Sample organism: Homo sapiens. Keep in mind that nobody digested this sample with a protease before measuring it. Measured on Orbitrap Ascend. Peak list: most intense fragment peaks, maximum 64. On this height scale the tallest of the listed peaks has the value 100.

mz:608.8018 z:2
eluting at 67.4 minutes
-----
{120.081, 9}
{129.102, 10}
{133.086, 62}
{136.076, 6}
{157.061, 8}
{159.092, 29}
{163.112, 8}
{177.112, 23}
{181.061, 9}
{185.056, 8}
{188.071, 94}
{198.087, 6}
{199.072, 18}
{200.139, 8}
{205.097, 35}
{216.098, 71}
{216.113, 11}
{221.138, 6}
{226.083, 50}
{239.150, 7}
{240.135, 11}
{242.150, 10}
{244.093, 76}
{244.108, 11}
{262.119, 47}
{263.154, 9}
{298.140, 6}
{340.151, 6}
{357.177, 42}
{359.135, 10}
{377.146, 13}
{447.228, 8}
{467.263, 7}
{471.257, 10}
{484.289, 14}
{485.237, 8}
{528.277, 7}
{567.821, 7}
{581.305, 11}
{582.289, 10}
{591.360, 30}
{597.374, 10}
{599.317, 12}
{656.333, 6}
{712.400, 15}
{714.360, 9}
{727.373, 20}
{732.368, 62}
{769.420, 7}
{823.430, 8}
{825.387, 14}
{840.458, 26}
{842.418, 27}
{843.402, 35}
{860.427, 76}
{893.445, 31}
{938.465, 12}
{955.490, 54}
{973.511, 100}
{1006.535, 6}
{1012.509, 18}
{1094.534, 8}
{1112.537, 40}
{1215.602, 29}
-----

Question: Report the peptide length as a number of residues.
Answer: Its length is 10 residues.

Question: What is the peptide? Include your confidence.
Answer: NEIQKNIDGW (99%)

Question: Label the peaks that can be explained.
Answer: 159.09 is immonium W, 205.10 is y1, 216.10 is a2, 226.08 is b2-H2O, 242.15 is IQ internal, 244.09 is b2, 244.11 is y2-H2O, 262.12 is y2, 340.15 is b3-NH3, 357.18 is b3, 359.14 is y3-H2O, 377.15 is y3, 471.26 is KNID internal, 484.29 is IQKN internal, 485.24 is b4, 714.36 is y6-H2O, 727.37 is b6, 732.37 is y6, 823.43 is b7-NH3, 840.46 is b7, 842.42 is y7-H2O, 843.40 is y7-NH3, 860.43 is y7, 938.47 is b8-NH3, 955.49 is b8, 973.51 is y8, 1012.51 is b9

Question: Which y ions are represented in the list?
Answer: y1, y2, y3, y6, y7 and y8.

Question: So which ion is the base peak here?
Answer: The identity of the m/z 973.511 peak is y8: the last 8 residues (IQKNIDGW), charge 1+.

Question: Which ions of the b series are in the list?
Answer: b2, b3, b4, b6, b7, b8 and b9.

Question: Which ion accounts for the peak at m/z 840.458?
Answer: m/z 840.458 represents b7, namely the first 7 residues (NEIQKNI), charge 1+.